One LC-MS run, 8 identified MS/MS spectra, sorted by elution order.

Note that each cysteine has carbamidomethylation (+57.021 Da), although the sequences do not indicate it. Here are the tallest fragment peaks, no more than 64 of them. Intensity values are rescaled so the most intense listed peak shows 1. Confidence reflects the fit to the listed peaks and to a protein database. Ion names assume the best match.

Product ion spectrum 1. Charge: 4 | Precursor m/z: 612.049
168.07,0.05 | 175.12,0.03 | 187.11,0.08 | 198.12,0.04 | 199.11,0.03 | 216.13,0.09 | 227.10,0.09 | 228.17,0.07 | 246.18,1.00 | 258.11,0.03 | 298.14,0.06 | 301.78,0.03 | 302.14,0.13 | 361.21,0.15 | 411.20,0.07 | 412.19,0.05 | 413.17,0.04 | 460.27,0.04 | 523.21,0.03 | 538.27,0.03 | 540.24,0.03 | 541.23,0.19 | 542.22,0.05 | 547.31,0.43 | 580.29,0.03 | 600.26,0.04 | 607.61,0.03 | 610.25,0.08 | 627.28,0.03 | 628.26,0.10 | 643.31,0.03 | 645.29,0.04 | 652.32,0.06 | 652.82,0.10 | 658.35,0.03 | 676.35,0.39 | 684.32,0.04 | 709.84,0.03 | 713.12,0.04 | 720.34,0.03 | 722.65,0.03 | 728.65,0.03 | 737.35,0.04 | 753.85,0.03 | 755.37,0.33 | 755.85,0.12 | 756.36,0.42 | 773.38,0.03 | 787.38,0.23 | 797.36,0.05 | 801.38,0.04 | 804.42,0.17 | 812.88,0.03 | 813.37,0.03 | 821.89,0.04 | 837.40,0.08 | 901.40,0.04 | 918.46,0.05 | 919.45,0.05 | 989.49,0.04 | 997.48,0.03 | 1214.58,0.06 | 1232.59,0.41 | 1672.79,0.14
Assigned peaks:
246.18 y2+ +VK
361.21 y3+ +D
460.27 y4+ +V
547.31 y5+ +S
676.35 y6+ +E
804.42 y7+ +Q
918.46 y8+ +N
989.49 y9+ +A
1672.79 y15+
645.29 b6+
773.38 b7+ +K
228.17 y2-H2O+
658.35 y6-H2O+
787.38 y7-NH3+
168.07 b2-H2O+
411.20 b4-H2O+
412.19 b4-NH3+
540.24 b5-H2O+
541.23 b5-NH3+
627.28 b6-H2O+
628.26 b6-NH3+
755.37 b7-H2O+
756.36 b7-NH3+
720.34 b13-NH3++
755.85 b14-NH3++
812.88 b15-NH3++
187.11 int. SV
198.12 int. SK-H2O
199.11 int. PE-CO
216.13 int. SK
227.10 int. PE
258.11 int. QE
298.14 int. PEA
302.14 int. SVD
684.32 int. PEAKEE
Interpretation: QGKDESKPEAKEEANQESVDVK (0.90)
PTMs: none
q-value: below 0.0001
Organism: Sordaria macrospora

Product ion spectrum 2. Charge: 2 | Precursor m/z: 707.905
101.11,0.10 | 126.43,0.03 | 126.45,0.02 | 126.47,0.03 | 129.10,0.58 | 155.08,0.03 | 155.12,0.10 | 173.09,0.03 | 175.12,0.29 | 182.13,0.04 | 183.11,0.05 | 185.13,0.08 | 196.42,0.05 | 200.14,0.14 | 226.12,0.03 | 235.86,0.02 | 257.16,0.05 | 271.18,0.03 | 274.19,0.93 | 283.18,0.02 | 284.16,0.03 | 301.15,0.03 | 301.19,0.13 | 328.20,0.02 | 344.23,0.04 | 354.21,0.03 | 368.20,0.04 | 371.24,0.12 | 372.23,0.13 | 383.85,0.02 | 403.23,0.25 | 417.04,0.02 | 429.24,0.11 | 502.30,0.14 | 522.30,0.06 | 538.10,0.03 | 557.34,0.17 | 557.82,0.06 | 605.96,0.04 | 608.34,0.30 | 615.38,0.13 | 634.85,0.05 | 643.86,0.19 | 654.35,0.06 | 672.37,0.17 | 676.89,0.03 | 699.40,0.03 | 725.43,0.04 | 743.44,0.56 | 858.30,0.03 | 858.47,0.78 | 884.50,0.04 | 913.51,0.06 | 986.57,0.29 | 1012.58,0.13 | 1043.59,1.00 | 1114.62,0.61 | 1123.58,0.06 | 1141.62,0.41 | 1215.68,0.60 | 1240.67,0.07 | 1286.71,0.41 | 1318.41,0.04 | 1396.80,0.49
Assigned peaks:
175.12 y1+ +R
274.19 y2+ +V
403.23 y3+ +E
502.30 y4+ +V
615.38 y5+ +L
743.44 y6+ +Q
858.47 y7+ +D
986.57 y8+ +K
1043.59 y9+ +G
522.30 y9++
1114.62 y10+ +A
557.82 y10++
1215.68 y11+ +T
608.34 y11++
1286.71 y12+ +A
643.86 y12++
200.14 b2+ +KA
301.19 b3+ +T
372.23 b4+ +A
429.24 b5+ +G
557.34 b6+ +K
672.37 b7+ +D
913.51 b9+ +QL
1012.58 b10+ +V
1141.62 b11+ +E
257.16 y2-NH3+
725.43 y6-H2O+
634.85 y12-H2O++
182.13 b2-H2O+
183.11 b2-NH3+
283.18 b3-H2O+
284.16 b3-NH3+
354.21 b4-H2O+
654.35 b7-H2O+
101.11 a1+
344.23 a4+
699.40 precursor-NH3++
155.08 int. AT-H2O
173.09 int. AT
301.15 int. GKD
Interpretation: KATAGKDQLVEVR (0.99)
PTMs: none
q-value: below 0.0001
Organism: Sordaria macrospora

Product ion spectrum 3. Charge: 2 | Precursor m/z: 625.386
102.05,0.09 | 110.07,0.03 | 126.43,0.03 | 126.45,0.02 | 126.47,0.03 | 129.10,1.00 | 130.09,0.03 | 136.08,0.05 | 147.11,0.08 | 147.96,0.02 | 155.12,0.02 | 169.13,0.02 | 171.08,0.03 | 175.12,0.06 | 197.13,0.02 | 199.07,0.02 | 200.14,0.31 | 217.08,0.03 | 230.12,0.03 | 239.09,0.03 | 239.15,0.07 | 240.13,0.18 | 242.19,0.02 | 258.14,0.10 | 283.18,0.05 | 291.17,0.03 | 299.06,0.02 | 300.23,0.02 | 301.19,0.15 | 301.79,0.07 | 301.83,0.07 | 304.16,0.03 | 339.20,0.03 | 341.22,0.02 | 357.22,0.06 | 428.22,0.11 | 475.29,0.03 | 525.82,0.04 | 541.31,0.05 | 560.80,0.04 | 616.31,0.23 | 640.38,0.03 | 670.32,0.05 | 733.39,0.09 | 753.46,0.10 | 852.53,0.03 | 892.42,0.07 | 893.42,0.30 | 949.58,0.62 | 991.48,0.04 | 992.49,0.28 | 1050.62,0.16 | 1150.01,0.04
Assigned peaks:
147.11 y1+ +K
291.17 y3+ +GS
428.22 y4+ +H
541.31 y5+ +L
640.38 y6+ +V
753.46 y7+ +L
852.53 y8+ +V
949.58 y9+ +P
475.29 y9++
1050.62 y10+ +T
525.82 y10++
200.14 b2+ +AK
301.19 b3+ +T
129.10 y1-H2O+
130.09 y1-NH3+
283.18 b3-H2O+
110.07 immonium H
Interpretation: AKTPVLVLHGSK (0.99)
PTMs: none
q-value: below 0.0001
Organism: Sordaria macrospora

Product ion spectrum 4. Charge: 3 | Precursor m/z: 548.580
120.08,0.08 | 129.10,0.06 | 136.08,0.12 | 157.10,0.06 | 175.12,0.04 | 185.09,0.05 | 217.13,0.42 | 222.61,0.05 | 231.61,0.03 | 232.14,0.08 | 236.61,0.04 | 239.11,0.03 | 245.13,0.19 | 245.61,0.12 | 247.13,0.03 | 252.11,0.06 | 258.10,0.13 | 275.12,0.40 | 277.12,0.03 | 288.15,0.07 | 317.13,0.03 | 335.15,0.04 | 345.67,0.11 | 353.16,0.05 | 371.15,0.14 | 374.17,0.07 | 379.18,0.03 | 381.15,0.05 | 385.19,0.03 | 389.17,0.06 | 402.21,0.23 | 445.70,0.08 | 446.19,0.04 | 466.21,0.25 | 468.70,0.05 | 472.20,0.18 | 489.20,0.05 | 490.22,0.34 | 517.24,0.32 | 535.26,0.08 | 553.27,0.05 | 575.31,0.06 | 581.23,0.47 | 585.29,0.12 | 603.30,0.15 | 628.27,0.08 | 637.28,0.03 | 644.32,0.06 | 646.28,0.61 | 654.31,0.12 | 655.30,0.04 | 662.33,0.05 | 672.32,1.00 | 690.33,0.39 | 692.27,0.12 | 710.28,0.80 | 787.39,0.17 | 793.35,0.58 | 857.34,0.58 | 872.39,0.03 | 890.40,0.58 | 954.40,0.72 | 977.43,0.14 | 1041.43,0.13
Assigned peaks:
175.12 y1+ +R
232.14 y2+ +G
379.18 y3+ +M(ox)
466.21 y4+ +S
581.23 y5+ +D
710.28 y6+ +E
857.34 y7+ +F
954.40 y8+ +P
1041.43 y9+ +S
275.12 b2+ +HH
389.17 b3+ +N
490.22 b4+ +T
245.61 b4++
603.30 b5+ +L
690.33 b6+ +S
345.67 b6++
787.39 b7+ +P
402.21 y4-CH4SO+
517.24 y5-CH4SO+
646.28 y6-CH4SO+
692.27 y6-H2O+
793.35 y7-CH4SO+
890.40 y8-CH4SO+
468.70 y8-H2O++
977.43 y9-CH4SO+
371.15 b3-H2O+
472.20 b4-H2O+
236.61 b4-H2O++
585.29 b5-H2O+
672.32 b6-H2O+
385.19 b7-H2O++
247.13 a2+
662.33 a6+
157.10 int. SP-CO
185.09 int. SP
217.13 int. PF-CO
245.13 int. PF
252.11 int. HN
277.12 int. FE
335.15 int. HNT-H2O
353.16 int. HNT
374.17 int. PFE
489.20 int. PFED
120.08 immonium F
Interpretation: HHNTLSPFEDSM(ox)GR (0.99)
PTMs: oxidation on M12
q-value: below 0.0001
Organism: Sordaria macrospora

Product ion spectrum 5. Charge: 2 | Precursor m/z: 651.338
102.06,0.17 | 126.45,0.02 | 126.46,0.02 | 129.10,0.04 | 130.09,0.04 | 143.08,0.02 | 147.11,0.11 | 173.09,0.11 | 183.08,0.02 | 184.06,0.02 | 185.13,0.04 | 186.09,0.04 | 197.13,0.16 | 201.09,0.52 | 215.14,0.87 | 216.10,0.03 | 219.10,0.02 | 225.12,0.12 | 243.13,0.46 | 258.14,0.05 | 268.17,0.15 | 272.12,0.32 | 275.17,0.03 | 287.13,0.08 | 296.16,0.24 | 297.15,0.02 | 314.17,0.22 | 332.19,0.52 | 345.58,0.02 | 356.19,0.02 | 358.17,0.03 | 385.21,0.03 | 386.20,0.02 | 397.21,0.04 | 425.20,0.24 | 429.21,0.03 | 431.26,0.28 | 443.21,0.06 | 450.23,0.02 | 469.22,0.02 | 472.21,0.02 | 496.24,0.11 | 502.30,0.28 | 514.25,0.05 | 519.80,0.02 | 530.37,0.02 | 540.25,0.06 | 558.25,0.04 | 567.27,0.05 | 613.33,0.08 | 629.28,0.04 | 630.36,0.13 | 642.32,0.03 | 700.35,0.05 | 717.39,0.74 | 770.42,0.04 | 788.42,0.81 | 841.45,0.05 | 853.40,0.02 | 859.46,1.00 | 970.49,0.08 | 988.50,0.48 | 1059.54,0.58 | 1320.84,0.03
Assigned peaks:
147.11 y1+ +K
275.17 y2+ +Q
332.19 y3+ +G
431.26 y4+ +V
502.30 y5+ +A
630.36 y6+ +Q
717.39 y7+ +S
788.42 y8+ +A
859.46 y9+ +A
988.50 y10+ +E
1059.54 y11+ +A
243.13 b2+ +EL
314.17 b3+ +A
443.21 b4+ +E
514.25 b5+ +A
970.49 b10+
129.10 y1-H2O+
130.09 y1-NH3+
258.14 y2-NH3+
613.33 y6-NH3+
770.42 y8-H2O+
386.20 y8-NH3++
841.45 y9-H2O+
225.12 b2-H2O+
296.16 b3-H2O+
425.20 b4-H2O+
496.24 b5-H2O+
567.27 b6-H2O+
853.40 b9-H2O+
102.06 a1+
215.14 a2+
143.08 int. AA
173.09 int. AE-CO
183.08 int. AE-H2O
185.13 int. LA
186.09 int. GQ
201.09 int. AE
216.10 int. SQ
272.12 int. AEA
287.13 int. ASQ
356.19 int. QAVG
358.17 int. AASQ
385.21 int. LAEA
Interpretation: ELAEAASQAVGQK (0.99)
PTMs: none
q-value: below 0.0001
Organism: Sordaria macrospora

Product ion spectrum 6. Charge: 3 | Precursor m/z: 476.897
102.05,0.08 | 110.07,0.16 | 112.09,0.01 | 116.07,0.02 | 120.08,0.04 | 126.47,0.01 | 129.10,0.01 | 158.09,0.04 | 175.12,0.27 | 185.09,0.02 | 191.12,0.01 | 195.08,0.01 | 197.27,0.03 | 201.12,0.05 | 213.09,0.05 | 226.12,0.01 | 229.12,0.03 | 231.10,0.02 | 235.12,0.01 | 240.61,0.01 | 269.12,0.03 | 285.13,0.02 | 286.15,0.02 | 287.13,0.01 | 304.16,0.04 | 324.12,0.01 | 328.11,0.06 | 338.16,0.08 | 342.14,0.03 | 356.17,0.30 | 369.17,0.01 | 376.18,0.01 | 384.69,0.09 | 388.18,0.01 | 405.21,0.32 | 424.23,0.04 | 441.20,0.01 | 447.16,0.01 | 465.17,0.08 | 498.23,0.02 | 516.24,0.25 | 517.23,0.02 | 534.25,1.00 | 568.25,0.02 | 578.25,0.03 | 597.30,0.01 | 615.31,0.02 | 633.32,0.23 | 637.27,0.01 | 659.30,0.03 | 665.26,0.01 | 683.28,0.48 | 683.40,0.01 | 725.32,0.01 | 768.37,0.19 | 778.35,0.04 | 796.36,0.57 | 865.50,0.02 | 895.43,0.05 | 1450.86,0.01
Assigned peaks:
175.12 y1+ +R
304.16 y2+ +E
405.21 y3+ +T
534.25 y4+ +E
633.32 y5+ +V
356.17 b3+ +AFH
568.25 b5+ +PD
683.28 b6+ +D
796.36 b7+ +L
895.43 b8+ +V
158.09 y1-NH3+
286.15 y2-H2O+
287.13 y2-NH3+
388.18 y3-NH3+
516.24 y4-H2O+
517.23 y4-NH3+
615.31 y5-H2O+
338.16 b3-H2O+
665.26 b6-H2O+
778.35 b7-H2O+
191.12 a2+
768.37 a7+
185.09 int. PD-CO
201.12 int. DL-CO
213.09 int. PD
229.12 int. DL
231.10 int. ET
235.12 int. HP
285.13 int. FH
328.11 int. PDD
441.20 int. PDDL
465.17 int. HPDD
110.07 immonium H
112.09 immonium R-NH3
120.08 immonium F
Interpretation: AFHPDDLVETER (0.99)
PTMs: none
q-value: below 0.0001
Organism: Sordaria macrospora

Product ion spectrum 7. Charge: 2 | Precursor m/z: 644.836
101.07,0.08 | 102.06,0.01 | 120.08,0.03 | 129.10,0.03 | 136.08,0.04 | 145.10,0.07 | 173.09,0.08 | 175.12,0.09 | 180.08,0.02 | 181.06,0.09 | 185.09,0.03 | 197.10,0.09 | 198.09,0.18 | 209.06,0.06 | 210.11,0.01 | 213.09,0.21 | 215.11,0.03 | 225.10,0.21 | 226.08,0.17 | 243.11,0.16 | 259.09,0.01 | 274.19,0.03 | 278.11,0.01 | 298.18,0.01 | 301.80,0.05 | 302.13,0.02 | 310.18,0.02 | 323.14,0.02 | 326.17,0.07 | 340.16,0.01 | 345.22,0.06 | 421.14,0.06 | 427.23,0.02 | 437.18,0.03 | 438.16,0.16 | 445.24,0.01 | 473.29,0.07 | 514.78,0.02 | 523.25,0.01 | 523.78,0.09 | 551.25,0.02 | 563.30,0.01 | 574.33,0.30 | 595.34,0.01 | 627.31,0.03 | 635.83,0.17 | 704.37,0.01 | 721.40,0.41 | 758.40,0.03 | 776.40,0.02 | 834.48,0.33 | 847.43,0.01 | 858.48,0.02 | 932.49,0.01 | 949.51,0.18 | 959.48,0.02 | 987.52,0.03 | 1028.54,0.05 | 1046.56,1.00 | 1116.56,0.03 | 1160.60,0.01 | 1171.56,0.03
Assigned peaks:
175.12 y1+ +R
274.19 y2+ +V
345.22 y3+ +A
473.29 y4+ +Q
574.33 y5+ +T
721.40 y6+ +F
834.48 y7+ +L
949.51 y8+ +D
1046.56 y9+ +P
523.78 y9++
1160.60 y10+ +N
243.11 b2+ +QN
340.16 b3+ +P
704.37 y6-NH3+
932.49 y8-NH3+
514.78 y9-H2O++
225.10 b2-H2O+
226.08 b2-NH3+
323.14 b3-NH3+
437.18 b4-H2O+
438.16 b4-NH3+
551.25 b5-NH3+
101.07 a1+
215.11 a2+
635.83 precursor-H2O++
185.09 int. PD-CO
213.09 int. PD
326.17 int. PDL
120.08 immonium F
Interpretation: QNPDLFTQAVR (0.99)
PTMs: none
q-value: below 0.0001
Organism: Sordaria macrospora

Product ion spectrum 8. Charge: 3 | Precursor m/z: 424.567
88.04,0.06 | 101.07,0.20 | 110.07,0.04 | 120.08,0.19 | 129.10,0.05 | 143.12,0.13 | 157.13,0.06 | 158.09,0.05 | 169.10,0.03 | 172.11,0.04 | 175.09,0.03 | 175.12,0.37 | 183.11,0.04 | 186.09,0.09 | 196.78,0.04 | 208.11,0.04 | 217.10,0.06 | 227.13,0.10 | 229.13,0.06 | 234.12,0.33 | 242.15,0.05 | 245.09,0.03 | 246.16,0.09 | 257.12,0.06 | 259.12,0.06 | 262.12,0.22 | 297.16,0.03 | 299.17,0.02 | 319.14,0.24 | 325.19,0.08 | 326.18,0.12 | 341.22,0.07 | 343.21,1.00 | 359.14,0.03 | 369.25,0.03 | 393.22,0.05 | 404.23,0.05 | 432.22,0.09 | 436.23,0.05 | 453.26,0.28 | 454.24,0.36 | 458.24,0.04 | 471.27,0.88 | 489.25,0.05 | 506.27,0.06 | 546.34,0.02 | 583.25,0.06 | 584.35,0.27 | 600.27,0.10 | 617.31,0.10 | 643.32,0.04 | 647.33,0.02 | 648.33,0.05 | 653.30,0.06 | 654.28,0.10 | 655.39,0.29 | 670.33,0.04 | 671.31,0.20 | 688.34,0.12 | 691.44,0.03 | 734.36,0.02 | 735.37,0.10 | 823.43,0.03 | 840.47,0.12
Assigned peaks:
175.12 y1+ +R
246.16 y2+ +A
343.21 y3+ +P
172.11 y3++
471.27 y4+ +Q
584.35 y5+ +I
655.39 y6+ +A
840.47 y8+ +GQ
262.12 b2+ +NF
319.14 b3+ +G
432.22 b4+ +I
489.25 b5+ +G
617.31 b6+ +Q
688.34 b7+ +A
158.09 y1-NH3+
229.13 y2-NH3+
326.18 y3-NH3+
453.26 y4-H2O+
454.24 y4-NH3+
823.43 y8-NH3+
245.09 b2-NH3+
600.27 b6-NH3+
670.33 b7-H2O+
671.31 b7-NH3+
234.12 a2+
404.23 a4+
169.10 int. PA
186.09 int. GQ
242.15 int. IQ
257.12 int. GQA
297.16 int. QPA
299.17 int. IGQ
101.07 immonium Q
120.08 immonium F
Interpretation: NFGIGQAIQPAR (0.99)
PTMs: none
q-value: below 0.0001
Organism: Sordaria macrospora

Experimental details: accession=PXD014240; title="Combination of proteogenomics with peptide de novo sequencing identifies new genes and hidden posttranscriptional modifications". The sample is from Sordaria macrospora. Digestion: trypsin.